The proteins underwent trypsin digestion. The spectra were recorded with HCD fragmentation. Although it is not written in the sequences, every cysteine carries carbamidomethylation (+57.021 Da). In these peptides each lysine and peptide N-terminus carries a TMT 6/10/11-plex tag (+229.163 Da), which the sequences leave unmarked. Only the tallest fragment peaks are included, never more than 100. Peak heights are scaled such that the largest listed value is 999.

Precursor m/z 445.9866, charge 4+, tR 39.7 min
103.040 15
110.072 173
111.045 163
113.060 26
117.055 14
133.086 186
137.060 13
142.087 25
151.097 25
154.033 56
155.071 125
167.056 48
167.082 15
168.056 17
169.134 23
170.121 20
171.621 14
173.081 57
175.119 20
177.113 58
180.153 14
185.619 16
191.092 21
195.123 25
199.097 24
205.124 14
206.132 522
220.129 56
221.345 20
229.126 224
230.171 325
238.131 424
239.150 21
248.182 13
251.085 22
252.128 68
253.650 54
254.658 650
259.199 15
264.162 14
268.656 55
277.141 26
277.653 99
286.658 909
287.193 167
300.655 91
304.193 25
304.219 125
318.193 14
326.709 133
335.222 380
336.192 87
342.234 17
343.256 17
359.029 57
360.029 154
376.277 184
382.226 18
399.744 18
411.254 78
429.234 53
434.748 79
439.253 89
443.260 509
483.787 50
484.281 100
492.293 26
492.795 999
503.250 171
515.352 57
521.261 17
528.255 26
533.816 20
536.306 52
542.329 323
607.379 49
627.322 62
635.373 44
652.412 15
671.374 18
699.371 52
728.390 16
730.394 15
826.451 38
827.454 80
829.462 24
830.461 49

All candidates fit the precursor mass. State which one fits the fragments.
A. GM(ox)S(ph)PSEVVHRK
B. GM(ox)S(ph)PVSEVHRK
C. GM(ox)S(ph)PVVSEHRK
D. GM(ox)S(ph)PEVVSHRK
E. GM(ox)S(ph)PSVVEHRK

Final answer: C, GM(ox)S(ph)PVVSEHRK. In terms of matched b and y ions, the counts are 4 for A, 5 for B, 7 for C, 4 for D and 5 for E.

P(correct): 0.99
Annotation: 376.277 (y1), 335.222 (y3²⁺), 399.744 (y4²⁺), 443.260 (y5²⁺), 492.795 (y6²⁺), 542.329 (y7²⁺), 287.193 (b1), 515.352 (y2-NH3), 652.412 (y3-NH3), 326.709 (y3-NH3²⁺), 434.748 (y5-NH3²⁺), 483.787 (y6-H2O²⁺), 484.281 (y6-NH3²⁺), 533.816 (y7-NH3²⁺), 503.250 (b3-H3PO4), 699.371 (b5-H3PO4), 259.199 (a1), 110.072 (Imm-H), 230.171 (tag ion)